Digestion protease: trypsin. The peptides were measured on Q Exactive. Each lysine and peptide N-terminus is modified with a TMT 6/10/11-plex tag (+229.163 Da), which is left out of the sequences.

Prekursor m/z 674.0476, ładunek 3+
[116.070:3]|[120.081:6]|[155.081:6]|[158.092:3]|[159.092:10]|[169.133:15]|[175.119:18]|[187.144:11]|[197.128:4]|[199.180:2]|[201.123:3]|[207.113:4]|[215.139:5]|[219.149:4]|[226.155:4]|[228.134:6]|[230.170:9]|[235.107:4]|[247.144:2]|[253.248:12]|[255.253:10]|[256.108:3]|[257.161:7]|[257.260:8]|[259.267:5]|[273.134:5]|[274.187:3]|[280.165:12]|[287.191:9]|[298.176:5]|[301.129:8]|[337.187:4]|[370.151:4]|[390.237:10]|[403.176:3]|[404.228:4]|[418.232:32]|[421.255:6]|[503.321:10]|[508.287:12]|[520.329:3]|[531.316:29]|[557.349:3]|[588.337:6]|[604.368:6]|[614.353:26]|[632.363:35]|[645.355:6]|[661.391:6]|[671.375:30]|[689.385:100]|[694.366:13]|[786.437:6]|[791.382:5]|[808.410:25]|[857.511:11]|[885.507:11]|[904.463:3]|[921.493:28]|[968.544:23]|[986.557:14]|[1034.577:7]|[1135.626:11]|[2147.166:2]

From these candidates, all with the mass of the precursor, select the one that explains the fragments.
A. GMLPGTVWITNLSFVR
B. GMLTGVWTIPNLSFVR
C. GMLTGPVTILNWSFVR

(C)

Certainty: very high, 99%
Peaks accounted for:
- 120.081: imm(F)
- 155.081: int. GP
- 158.092: y1-NH3
- 159.092: imm(W)
- 169.133: int. PV-CO
- 175.119: y1
- 187.144: int. LT-CO
- 197.128: int. PV
- 201.123: int. VT
- 207.113: int. SF-CO
- 215.139: int. LT
- 219.149: int. FV-CO
- 228.134: int. LN
- 230.170: tag ion
- 235.107: int. SF
- 247.144: int. FV
- 257.161: y2-NH3
- 273.134: int. NW-CO
- 274.187: y2
- 280.165: int. PVT-H2O
- 287.191: b1
- 298.176: int. PVT
- 301.129: int. NW
- 390.237: a2
- 404.228: y3-NH3
- 418.232: b2
- 421.255: y3
- 503.321: a3
- 508.287: y4
- 531.316: b3
- 604.368: a4
- 614.353: b4-H2O
- 632.363: b4
- 661.391: a5
- 671.375: b5-H2O
- 689.385: b5
- 694.366: y5
- 786.437: b6
- 791.382: y6-NH3
- 808.410: y6
- 857.511: a7
- 885.507: b7
- 904.463: y7-NH3
- 921.493: y7
- 968.544: b8-H2O
- 986.557: b8
- 1034.577: y8
- 1135.626: y9